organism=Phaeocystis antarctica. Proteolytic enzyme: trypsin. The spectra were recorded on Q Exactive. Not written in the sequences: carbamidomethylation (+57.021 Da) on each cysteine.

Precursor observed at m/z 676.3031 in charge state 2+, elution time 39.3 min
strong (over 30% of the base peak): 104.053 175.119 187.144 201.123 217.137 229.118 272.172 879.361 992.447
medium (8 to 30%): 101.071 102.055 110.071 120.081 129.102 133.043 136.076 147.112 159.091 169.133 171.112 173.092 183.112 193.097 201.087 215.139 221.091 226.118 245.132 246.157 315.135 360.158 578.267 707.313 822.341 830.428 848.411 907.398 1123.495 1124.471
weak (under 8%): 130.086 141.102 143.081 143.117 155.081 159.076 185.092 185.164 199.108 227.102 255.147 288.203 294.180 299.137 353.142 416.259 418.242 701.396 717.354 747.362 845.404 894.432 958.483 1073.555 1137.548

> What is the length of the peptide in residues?
Peptide length = 12 residues.

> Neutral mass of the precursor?
(m/z − 1.00728) × 2 = 1350.592 Da.

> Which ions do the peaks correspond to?
y1 175.119, y2 246.157, y4 418.242, y5 578.267, y6 707.313, y7 822.341, y8 879.361, y9 992.447, y10 1123.495, b2 229.118, b3 360.158, a2 201.123, internal AA 143.081, internal IG-28 143.117, internal TA-18 155.081, internal IG 171.112, internal TA 173.092, internal IM-28 217.137, internal IM 245.132, immonium E 102.055, immonium M 104.053, immonium C(cam) 133.043

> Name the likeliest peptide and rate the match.
DIMIGDECTAAR (firm, 99%)